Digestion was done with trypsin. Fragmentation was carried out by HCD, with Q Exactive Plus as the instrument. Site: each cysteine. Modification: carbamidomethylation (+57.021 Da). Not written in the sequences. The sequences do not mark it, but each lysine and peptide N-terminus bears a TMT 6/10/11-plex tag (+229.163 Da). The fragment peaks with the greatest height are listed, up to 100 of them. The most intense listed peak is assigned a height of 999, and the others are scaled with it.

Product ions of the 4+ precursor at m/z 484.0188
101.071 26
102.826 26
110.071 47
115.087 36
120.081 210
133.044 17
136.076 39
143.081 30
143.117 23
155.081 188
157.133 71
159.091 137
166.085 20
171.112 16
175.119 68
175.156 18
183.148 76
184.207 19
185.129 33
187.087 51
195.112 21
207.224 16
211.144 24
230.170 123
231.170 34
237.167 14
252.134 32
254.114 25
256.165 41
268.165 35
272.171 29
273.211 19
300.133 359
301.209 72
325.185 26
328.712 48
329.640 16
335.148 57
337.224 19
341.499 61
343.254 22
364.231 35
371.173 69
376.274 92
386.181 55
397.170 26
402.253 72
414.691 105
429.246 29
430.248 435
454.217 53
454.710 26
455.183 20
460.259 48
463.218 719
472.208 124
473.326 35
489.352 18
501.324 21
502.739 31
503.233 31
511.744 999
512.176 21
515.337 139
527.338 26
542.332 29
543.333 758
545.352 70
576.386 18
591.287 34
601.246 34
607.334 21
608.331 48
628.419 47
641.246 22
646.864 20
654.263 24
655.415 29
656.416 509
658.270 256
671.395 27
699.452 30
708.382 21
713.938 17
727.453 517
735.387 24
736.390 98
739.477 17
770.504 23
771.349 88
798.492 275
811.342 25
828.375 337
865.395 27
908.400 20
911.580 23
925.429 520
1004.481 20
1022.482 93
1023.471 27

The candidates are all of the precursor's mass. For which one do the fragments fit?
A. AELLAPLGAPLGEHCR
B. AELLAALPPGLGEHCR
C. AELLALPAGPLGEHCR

B; AELLAALPPGLGEHCR. Matched b and y ion counts: 13 for A, 22 for B and 15 for C.

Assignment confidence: 99%
Labelled peaks: 110.071 = immonium H; 115.087 = AA-CO internal; 133.044 = immonium C(cam); 143.081 = AA internal; 143.117 = GL-CO internal; 155.081 = PG internal; 157.133 = LA-CO internal; 171.112 = GL internal; 175.119 = y1; 183.148 = LP-CO internal; 185.129 = LA internal; 195.112 = PP internal; 211.144 = LP internal; 230.170 = intact tag; 252.134 = PPG internal; 256.165 = LAA internal; 268.165 = PGL internal; 273.211 = a1; 301.209 = b1; 325.185 = PGLG internal; 329.640 = y5²⁺; 335.148 = y2; 341.499 = y9³⁺; 386.181 = y6²⁺; 402.253 = a2; 414.691 = y7²⁺; 430.248 = b2; 454.217 = y8-H2O²⁺; 454.710 = y8-NH3²⁺; 455.183 = y3-NH3; 463.218 = y8²⁺; 472.208 = y3; 502.739 = y9-H2O²⁺; 503.233 = y9-NH3²⁺; 511.744 = y9²⁺; 515.337 = a3; 543.333 = b3; 591.287 = PGLGEH internal; 601.246 = y4; 628.419 = a4; 641.246 = y5-NH3; 656.416 = b4; 658.270 = y5; 727.453 = b5; 771.349 = y6; 798.492 = b6; 811.342 = y7-NH3; 828.375 = y7; 908.400 = y8-NH3; 911.580 = b7; 925.429 = y8; 1022.482 = y9